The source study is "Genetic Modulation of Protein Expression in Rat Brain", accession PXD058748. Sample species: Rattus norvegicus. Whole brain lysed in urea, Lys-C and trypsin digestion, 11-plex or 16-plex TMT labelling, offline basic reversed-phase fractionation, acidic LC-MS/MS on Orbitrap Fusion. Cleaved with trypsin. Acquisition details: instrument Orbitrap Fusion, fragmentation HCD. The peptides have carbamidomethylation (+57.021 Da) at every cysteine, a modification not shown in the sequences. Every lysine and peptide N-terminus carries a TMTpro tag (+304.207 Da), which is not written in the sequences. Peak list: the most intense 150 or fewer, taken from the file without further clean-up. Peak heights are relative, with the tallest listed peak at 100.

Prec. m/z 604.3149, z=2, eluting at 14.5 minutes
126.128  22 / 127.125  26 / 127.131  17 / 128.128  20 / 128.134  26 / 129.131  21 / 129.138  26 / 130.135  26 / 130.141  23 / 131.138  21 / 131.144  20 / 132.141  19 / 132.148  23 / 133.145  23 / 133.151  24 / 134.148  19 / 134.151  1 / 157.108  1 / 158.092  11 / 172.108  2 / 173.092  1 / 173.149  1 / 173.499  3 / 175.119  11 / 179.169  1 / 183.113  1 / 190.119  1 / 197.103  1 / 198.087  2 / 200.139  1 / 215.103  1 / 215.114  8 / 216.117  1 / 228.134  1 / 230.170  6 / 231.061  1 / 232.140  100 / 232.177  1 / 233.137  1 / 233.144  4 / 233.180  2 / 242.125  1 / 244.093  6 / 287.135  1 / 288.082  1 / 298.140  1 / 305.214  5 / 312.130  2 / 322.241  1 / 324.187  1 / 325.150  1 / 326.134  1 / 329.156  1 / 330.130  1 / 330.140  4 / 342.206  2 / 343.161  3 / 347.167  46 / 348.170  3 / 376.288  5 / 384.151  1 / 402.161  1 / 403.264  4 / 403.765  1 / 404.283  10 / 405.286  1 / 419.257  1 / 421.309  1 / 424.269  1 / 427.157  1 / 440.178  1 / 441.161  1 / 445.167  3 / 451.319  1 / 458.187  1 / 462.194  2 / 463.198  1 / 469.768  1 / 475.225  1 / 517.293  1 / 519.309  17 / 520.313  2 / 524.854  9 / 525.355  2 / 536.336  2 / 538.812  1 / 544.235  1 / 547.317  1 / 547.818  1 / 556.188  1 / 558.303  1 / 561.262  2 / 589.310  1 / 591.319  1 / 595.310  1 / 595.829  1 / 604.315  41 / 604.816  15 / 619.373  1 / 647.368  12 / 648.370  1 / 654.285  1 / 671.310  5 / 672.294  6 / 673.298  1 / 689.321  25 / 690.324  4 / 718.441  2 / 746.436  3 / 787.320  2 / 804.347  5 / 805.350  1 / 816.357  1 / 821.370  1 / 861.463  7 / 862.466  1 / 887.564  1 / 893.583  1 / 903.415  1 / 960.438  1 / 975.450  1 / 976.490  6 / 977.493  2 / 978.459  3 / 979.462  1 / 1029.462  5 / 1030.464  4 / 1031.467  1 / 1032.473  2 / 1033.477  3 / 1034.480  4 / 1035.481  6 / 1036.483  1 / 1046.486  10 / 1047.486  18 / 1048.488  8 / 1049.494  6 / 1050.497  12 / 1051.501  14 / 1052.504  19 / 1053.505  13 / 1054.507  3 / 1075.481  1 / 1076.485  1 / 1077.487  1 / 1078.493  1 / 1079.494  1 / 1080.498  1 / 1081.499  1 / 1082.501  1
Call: VDQVDDGR 99%
Modified residues: only the fixed ones
Mass error: -1.1 ppm
Bonds covered: 7 of 7
Order not fixed by the main ion series: none
Fragment matches:
126.13	reporter
127.13	reporter
127.13	reporter
128.13	reporter
128.13	reporter
129.13	reporter
129.14	reporter
130.14	reporter
130.14	reporter
131.14	reporter
131.14	reporter
132.14	reporter
132.15	reporter
133.15	reporter
133.15	reporter
134.15	reporter
134.15	reporter
157.11	y1-H2O
158.09	y1-NH3
175.12	y1
200.14	int QV-CO
215.10	int VD
215.11	y2-NH3
216.12	y2-NH3 13C
228.13	int QV
231.06	int DD
232.14	y2
233.14	y2 13C
244.09	int DQ
288.08	int DDG
305.21	whole tag
329.16	y3-H2O
330.13	int VDD
330.14	y3-NH3
343.16	int DQV
347.17	y3
348.17	y3 13C
376.29	a1
404.28	b1
405.29	b1 13C
445.17	y4-NH3
458.19	int DQVD
462.19	y4
463.20	y4 13C
519.31	b2
520.31	b2 13C
544.24	y5-NH3
561.26	y5
595.31	prec-H2O++
604.32	prec++
604.82	prec++ 13C
619.37	a3
647.37	b3
648.37	b3 13C
671.31	y6-H2O
672.29	y6-NH3
673.30	y6-NH3 13C
689.32	y6
690.32	y6 13C
718.44	a4
746.44	b4
787.32	y7-NH3
804.35	y7
805.35	y7 13C
861.46	b5
862.47	b5 13C
976.49	b6
977.49	b6 13C